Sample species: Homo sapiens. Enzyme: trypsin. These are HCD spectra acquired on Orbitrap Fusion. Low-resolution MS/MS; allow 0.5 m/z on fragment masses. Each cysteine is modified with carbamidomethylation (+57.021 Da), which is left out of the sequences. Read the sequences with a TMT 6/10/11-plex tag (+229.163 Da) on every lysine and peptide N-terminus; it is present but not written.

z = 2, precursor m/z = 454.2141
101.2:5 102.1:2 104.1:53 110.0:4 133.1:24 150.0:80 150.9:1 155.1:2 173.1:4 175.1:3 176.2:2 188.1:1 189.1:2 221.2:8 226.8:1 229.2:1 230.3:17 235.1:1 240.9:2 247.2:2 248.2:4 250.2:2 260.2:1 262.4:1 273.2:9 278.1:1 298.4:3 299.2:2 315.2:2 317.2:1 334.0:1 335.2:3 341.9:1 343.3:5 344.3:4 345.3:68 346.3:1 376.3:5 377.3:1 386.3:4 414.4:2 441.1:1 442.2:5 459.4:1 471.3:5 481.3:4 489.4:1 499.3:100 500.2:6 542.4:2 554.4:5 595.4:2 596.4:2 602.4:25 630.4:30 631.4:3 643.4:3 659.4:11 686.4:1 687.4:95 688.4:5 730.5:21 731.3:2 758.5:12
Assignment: DPGMGAM
Estimated probability: 99%
Modified residues: only the fixed ones
Calculated monoisotopic mass: 906.4142 Da
Error: -0.6 ppm
From protein: 60 kDa heat shock protein, mitochondrial (HSPD1, P10809)
Position in protein: 555-561
Measured neutral mass: 906.414 Da
Termini: one end was not made by the enzyme
Order not shown by the fragments: none
Annotated peaks: 499.3: b3, 687.4: b5, 150.0: y1, 345.3: b1, 104.1: imm(M), 630.4: b4, 602.4: a4, 133.1: y1-17, 730.5: a6, 758.5: b6, 659.4: a5, 221.2: y2, 500.2: b3+i, 471.3: a3, 688.4: b5+i, 442.2: b2, 481.3: b3-18, 631.4: b4+i, 414.4: a2